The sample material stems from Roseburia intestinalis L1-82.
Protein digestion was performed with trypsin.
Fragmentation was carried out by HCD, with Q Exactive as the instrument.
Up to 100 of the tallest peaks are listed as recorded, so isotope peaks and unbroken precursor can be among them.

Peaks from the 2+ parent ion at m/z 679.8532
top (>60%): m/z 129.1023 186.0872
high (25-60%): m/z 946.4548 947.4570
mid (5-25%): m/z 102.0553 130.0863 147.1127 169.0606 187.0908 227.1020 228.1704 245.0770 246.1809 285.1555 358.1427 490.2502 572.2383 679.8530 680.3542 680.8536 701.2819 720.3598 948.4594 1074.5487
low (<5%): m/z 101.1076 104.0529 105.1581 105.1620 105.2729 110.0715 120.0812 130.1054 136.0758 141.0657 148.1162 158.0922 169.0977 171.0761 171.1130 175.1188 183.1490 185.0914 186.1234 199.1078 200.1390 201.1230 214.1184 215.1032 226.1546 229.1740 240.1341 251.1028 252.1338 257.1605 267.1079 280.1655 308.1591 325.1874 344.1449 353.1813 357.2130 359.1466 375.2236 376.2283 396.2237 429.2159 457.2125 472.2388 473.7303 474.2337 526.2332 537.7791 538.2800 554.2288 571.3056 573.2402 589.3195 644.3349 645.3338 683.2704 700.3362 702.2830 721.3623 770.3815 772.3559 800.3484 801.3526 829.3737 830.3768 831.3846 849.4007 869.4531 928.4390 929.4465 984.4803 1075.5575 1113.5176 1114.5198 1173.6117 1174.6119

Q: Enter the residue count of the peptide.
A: 12 residues.

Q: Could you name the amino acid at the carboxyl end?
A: Lysine, symbol K.

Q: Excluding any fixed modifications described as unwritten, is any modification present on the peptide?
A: No modification to report.

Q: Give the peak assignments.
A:
- 147.11: y1 +K
- 246.18: y2 +V
- 375.22: y3 +E
- 490.25: y4 +D
- 589.32: y5 +V
- 720.36: y6 +M
- 849.40: y7 +E
- 946.45: y8 +P
- 473.73: y8 2+
- 1074.55: y9 +K
- 537.78: y9 2+
- 1173.61: y10 +V
- 644.33: y11 2+ +N
- 186.09: b2 +AN
- 285.16: b3 +V
- 770.38: b7
- 869.45: b8 +V
- 984.48: b9 +D
- 1113.52: b10 +E
- 129.10: y1-H2O
- 130.09: y1-NH3
- 228.17: y2-H2O
- 357.21: y3-H2O
- 472.24: y4-H2O
- 571.31: y5-H2O
- 928.44: y8-H2O
- 169.06: b2-NH3
- 396.22: b4-NH3
- 158.09: a2
- 257.16: a3
- 679.85: p 2+
- 186.12: internal-NV-CO
- 199.11: internal-PE-CO
- 214.12: internal-NV
- 215.10: internal-VD
- 226.15: internal-KP
- 227.10: internal-PE
- 245.08: internal-DE
- 344.14: internal-VDE
- 358.14: internal-PEM
- 457.21: internal-PEMV
- 572.24: internal-PEMVD
- 701.28: internal-PEMVDE
- 101.11: K immonium
- 102.06: E immonium
- 104.05: M immonium
- 130.11: y1-H2O isotope
- 148.12: y1 isotope
- 187.09: b2 isotope
- 229.17: y2-H2O isotope
- 359.15: internal-PEM isotope
- 376.23: y3 isotope
- 474.23: y8 2+ isotope
- 538.28: y9 2+ isotope
- 573.24: internal-PEMVD isotope
- 680.35: p 2+ isotope
- 680.85: p 2+ 2nd isotope
- 702.28: internal-PEMVDE isotope
- 721.36: y6 isotope
- 929.45: y8-H2O isotope
- 947.46: y8 isotope
- 948.46: y8 2nd isotope
- 1075.56: y9 isotope
- 1114.52: b10 isotope
- 1174.61: y10 isotope

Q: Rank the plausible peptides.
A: ANVKPEMVDEVK [99%]

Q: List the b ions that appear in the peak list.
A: b2, b3, b7, b8, b9 and b10.

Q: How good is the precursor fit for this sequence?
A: +0.5 ppm, based on a calculated m/z of 679.8529.

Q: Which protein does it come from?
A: Acetyl-CoA acetyltransferase (ROSINTL182_05039, C7G582), residues 48 to 59; the same sequence is also encoded elsewhere (other genes: 1).